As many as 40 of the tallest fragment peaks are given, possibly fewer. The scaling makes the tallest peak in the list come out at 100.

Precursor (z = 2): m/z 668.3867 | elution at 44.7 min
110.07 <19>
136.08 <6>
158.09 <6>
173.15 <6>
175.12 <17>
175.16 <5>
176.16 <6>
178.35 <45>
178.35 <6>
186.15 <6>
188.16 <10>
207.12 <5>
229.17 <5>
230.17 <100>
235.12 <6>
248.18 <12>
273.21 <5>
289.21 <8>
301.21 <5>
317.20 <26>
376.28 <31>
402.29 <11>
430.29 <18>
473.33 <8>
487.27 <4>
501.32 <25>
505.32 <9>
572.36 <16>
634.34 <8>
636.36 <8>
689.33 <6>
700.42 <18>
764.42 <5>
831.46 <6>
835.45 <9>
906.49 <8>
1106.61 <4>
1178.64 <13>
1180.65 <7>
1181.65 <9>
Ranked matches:
1) [TMT6plex]-SLAAQMEK[TMT6plex] [99%]
Formula: C52[13C]8H104N12[15N]2O17S
Calculated monoisotopic mass: 1334.7634 Da
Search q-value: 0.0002
Residues whose order the peaks leave open: none
Fragment annotation:
intact tag 230.17
a1 289.21
b1 317.20
y1 376.28
a2 402.29
b2 430.29
a3 473.33
b3 501.32
y2 505.32
b4 572.36
y3 636.36
b5 700.42
y4 764.42
b6 831.46
y5 835.45
y6 906.49

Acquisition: Species listed for the study: Homo sapiens and Mus musculus. The study profiles proteome, phosphoproteome and enriched kinome of estrogen receptor-positive breast cancer patient-derived xenograft tumors, including ESR1 fusion-driven models, to find kinase reprogramming that could be targeted. Tumors were compared in multiplexed TMT experiments with deep fractionation and by targeted kinobead assays. Proteins were digested with trypsin. The mass spectrometer used was LTQ Orbitrap, with HCD as the fragmentation method.